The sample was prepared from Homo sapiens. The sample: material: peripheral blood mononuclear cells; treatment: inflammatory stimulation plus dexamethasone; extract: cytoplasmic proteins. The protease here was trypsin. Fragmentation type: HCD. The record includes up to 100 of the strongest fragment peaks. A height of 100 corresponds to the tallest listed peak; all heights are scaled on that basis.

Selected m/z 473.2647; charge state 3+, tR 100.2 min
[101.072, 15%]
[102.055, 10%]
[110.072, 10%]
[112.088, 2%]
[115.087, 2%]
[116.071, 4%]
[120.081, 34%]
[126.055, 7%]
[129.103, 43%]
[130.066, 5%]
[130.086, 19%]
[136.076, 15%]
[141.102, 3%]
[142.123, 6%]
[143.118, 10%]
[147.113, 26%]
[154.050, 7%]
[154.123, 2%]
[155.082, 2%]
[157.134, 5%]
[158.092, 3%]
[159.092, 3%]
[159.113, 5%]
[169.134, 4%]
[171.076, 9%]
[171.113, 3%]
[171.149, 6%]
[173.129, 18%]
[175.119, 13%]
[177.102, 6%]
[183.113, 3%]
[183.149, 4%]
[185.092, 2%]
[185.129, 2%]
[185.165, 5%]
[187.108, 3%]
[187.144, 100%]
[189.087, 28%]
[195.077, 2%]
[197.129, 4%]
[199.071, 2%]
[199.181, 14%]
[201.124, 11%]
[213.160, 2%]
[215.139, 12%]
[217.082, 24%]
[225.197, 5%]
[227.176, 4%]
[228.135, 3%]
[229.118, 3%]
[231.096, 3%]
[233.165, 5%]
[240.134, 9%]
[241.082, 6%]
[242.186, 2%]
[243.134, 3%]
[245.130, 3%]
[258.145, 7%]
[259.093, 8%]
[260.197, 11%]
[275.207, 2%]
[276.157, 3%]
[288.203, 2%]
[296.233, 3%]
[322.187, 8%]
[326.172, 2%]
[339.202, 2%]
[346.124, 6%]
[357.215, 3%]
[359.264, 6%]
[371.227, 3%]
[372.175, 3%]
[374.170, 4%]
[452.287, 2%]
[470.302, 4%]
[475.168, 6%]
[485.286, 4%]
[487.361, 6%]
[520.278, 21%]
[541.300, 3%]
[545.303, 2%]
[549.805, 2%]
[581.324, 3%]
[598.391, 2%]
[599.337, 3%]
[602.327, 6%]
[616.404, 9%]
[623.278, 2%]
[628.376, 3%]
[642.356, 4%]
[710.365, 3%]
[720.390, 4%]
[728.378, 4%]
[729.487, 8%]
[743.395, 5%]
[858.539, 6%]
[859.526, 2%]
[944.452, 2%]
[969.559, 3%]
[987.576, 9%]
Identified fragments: {"y1": 147.113, "y2": 260.197, "y3": 359.264, "y4": 487.361, "y5": 616.404, "y6": 729.487, "y7": 858.539, "y8": 987.576, "y10++": 602.327, "b2": 215.139, "y1-H2O": 129.103, "y1-NH3": 130.086, "y2-H2O": 242.186, "y5-H2O": 598.391, "y8-H2O": 969.559, "y8-H2O++": 485.286, "y9-H2O++": 549.805, "b2-H2O": 197.129, "a2": 187.144, "internal EKV-H2O": 339.202, "internal SEE": 346.124, "internal EKV": 357.215, "internal IEK": 371.227, "internal EEI": 372.175, "internal SEEE": 475.168, "imm(E)": 102.055}
Possible sequences:
- TLSEEEIEKVLK	secure
Molecular formula: C62H108N14O23
Calculated monoisotopic mass: 1416.7712 Da
Precursor error: +0.8 ppm
Intensity explained: 41%
Backbone bonds with an ion: 9 of 11
Protein match: Arylamine N-acetyltransferase 1 (NAT1, P18440)
Neutral mass: 1416.772 Da
Residues whose order the peaks leave open: T1-L2, S3-E4